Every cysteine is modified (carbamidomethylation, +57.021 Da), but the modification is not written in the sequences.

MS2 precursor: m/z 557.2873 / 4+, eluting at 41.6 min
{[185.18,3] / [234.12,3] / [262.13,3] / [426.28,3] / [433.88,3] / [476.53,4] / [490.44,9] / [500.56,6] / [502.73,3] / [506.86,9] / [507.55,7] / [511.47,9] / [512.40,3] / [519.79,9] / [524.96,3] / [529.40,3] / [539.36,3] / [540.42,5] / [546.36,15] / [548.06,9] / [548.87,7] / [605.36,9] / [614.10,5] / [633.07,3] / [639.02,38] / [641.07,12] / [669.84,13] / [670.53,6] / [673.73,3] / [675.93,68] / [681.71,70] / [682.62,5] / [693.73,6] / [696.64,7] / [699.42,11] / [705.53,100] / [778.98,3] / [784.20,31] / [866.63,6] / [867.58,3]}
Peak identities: 262.13 -> y(2), 670.53 -> y(11)++, 490.44 -> y(12)+++, 639.02 -> y(16)+++, 681.71 -> y(17)+++, 185.18 -> b(2), 699.42 -> y(18)-H2O+++ or y(18)-NH3+++
Candidates, best first:
#1 IAQTETDKLLNMENILHSR [0.90]
Modifications: none
Chemical formula: C94H160N28O32S
Precursor error: -12.3 ppm
Share of listed intensity explained: 27%
Bond coverage: 5 of 18
Protein's organism: Bacillus subtilis

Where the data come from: In terms of species, the sample is from Bacillus subtilis subsp. subtilis str. 168. Recorded for this sample: strain: 168 trp+; material: cells (intracellular proteins); extract: Arg-C digest; method: LTQ Orbitrap Elite, CID. Fragmented using CID. Fragment masses are of low resolution, good to about 0.5 m/z.